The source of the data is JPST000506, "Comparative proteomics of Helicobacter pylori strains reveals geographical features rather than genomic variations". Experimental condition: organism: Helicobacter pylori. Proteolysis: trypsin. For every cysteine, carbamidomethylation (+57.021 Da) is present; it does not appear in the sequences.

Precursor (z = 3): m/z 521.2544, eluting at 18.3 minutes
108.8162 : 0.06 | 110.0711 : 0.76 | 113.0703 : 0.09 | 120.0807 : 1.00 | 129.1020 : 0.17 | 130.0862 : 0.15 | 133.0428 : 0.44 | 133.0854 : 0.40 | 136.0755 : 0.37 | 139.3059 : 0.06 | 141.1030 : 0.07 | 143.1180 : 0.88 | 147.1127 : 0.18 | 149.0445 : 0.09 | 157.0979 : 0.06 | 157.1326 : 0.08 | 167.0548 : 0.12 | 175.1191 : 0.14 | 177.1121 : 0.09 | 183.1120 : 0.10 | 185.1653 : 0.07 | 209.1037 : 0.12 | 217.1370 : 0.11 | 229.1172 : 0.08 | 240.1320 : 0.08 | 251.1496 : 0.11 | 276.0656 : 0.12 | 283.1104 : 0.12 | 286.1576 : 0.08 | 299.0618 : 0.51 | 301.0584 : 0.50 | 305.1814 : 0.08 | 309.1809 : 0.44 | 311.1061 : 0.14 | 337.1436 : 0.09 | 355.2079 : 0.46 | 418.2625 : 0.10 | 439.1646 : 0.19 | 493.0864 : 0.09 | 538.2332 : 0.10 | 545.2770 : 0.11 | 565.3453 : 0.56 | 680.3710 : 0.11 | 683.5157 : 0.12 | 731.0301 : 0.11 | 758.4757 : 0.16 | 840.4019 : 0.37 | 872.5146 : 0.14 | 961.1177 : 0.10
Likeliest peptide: M[Oxidation]YQVAICDPIHAK (confident, 99%)
Mods: oxidation on M1
Molecular formula: C68H108N18O20S2
Calculated monoisotopic mass: 1560.7429 Da
Precursor error: -1.0 ppm
Measured neutral mass: 1560.741 Da
Ion assignments: 110.0711 -> imm. H; 129.1020 -> y1-H2O; 130.0862 -> y1-NH3; 133.0428 -> imm. C(cam); 136.0755 -> imm. Y; 147.1127 -> y1; 283.1104 -> a2; 311.1061 -> b2; 355.2079 -> y3; 439.1646 -> b3; 538.2332 -> b4; 565.3453 -> y5; 680.3710 -> y6; 840.4019 -> y7